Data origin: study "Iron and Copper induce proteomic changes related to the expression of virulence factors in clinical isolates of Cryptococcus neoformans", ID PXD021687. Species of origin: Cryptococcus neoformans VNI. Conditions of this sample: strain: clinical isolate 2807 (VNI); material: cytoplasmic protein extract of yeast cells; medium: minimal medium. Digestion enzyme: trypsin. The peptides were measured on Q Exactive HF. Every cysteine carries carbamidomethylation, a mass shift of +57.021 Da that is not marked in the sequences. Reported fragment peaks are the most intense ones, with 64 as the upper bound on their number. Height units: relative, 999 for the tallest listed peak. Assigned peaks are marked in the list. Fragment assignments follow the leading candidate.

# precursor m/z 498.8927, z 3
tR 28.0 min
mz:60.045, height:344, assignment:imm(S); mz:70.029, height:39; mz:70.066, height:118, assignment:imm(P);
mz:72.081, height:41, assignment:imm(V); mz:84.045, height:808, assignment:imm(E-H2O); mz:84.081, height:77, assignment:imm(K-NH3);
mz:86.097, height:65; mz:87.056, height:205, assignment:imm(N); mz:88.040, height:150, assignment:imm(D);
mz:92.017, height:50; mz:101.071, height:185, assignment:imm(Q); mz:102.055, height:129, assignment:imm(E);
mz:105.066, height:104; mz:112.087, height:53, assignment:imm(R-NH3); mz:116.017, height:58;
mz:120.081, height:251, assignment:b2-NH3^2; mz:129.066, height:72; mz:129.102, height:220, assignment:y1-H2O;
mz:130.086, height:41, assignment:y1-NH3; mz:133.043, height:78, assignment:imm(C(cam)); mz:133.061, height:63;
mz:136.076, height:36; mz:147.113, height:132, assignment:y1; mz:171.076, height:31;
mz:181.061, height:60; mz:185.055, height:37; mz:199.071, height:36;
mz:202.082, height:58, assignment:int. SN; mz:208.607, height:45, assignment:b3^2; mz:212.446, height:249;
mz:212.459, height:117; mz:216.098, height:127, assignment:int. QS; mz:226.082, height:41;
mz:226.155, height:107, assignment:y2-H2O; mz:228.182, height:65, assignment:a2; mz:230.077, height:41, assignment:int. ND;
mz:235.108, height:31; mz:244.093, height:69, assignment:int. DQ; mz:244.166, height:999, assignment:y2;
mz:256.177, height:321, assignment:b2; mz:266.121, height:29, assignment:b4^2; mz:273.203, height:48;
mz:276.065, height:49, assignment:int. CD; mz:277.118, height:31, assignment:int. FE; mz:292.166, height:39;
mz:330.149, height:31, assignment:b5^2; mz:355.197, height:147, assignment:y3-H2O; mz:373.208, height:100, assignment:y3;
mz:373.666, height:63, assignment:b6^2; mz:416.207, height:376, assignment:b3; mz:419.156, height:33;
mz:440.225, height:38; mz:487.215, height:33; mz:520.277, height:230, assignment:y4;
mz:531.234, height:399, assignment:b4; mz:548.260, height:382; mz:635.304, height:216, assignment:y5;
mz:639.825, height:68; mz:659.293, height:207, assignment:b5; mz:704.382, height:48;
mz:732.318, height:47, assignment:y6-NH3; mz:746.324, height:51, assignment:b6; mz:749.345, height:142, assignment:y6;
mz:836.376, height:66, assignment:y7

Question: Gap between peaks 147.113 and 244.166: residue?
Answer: Measured gap 97.053 versus residue mass 97.053: a match to proline (P).

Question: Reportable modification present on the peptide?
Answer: No reportable modification.

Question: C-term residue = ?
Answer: Lysine (K)

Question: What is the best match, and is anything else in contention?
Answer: RVCDQSNDFEPK (confident, 99%)

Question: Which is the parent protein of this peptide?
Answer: Alcohol dehydrogenase (NADP ) (CNAG_01896, J9VUF9), residues 298 to 309.

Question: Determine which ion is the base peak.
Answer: m/z 244.166 is due to y2, that is, the last 2 residues (PK), charge 1+.

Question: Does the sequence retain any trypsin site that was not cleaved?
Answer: Missed cleavages: 1; C-terminal to R1.